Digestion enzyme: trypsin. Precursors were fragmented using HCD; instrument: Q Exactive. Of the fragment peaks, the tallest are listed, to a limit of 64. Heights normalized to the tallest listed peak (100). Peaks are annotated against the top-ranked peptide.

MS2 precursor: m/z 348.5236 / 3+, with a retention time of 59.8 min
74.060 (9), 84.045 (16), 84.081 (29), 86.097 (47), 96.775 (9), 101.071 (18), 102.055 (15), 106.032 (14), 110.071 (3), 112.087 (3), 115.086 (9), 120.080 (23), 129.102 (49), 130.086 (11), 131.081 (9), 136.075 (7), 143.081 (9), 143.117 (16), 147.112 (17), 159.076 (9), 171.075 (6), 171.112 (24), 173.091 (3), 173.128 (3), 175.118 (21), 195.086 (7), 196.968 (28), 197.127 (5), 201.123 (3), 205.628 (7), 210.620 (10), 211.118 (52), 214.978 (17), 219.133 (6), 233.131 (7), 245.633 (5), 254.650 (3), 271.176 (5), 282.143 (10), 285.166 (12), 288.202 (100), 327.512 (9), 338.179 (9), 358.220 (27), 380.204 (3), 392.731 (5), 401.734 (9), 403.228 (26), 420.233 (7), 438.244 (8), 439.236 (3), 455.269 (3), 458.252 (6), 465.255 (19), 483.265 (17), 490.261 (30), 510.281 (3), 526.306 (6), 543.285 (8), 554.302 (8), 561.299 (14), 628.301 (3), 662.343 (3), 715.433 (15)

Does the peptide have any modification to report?
Yes - carbamidomethylation on the N-terminus.

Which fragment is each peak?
{"y1 +R": 175.118, "y2 +L": 288.202, "y3 +D": 403.228, "y4 +S": 490.261, "y4(2+)": 245.633, "y5 +A": 561.299, "y6 +T": 662.343, "y7(2+) +P": 380.204, "y8(2+) +R": 458.252, "b2 +(cam)-AR": 285.166, "b4 +PT": 483.265, "b5 +A": 554.302, "y2-NH3": 271.176, "y5-H2O": 543.285, "b4-H2O": 465.255, "b4-H2O(2+)": 233.131, "a1": 101.071, "a4": 455.269, "a5": 526.306, "Imm-T": 74.060, "Imm-L/I": 86.097, "Imm-R-NH3": 112.087}

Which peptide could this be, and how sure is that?
(cam)-ARPTASDLR, probability 0.85

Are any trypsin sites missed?
It has none.